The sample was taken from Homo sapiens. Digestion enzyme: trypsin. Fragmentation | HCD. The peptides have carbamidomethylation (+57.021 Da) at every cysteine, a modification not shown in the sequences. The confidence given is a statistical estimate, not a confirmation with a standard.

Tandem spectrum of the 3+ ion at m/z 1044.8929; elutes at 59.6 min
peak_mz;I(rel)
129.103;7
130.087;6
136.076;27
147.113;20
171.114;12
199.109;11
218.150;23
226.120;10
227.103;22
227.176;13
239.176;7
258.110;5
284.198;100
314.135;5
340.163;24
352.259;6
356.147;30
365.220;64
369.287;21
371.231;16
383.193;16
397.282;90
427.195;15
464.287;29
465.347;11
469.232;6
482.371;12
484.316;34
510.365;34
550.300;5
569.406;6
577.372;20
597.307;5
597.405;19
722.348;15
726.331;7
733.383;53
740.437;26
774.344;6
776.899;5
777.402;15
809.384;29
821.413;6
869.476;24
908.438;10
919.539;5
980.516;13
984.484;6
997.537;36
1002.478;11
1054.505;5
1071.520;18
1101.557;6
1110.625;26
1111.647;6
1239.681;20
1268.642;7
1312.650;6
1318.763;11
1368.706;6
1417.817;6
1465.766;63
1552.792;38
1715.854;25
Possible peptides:
* GLILISPQNPLGDVYSPEELQEYLVFAK, 0.99
Monoisotopic mass: 3131.6431 Da
Mass error: +4.4 ppm
Explained intensity: 80%
Cleavages seen: 18 of 27
Order not fixed by the main ion series: G1-L2, P7-V14
Ion assignments:
  129.10 y1-H2O+
  130.09 y1-NH3+
  136.08 immonium Y
  147.11 y1+
  171.11 b2+
  199.11 int. PE-CO
  218.15 y2+
  226.12 int. PQ
  227.10 int. PE
  227.18 int. LI
  258.11 int. QE
  284.20 b3+
  314.14 int. SPE
  340.16 int. PQN
  356.15 int. PEE
  365.22 y3+
  369.29 a4+
  383.19 int. PLGD
  397.28 b4+
  427.20 int. SPQN
  464.29 y4+
  469.23 int. PEEL
  482.37 a5+
  510.37 b5+
  550.30 int. PQNPL
  569.41 a6+
  577.37 y5+
  597.41 b6+
  726.33 int. PEELQE
  733.38 y12++
  740.44 y6+
  776.90 y13++
  869.48 y7+
  980.52 y8-NH3+
  997.54 y8+
  1110.63 y9+
  1268.64 y22++
  1368.71 y11+
  1417.82 b14+
  1465.77 y12+
  1552.79 y13+
  1715.85 y14+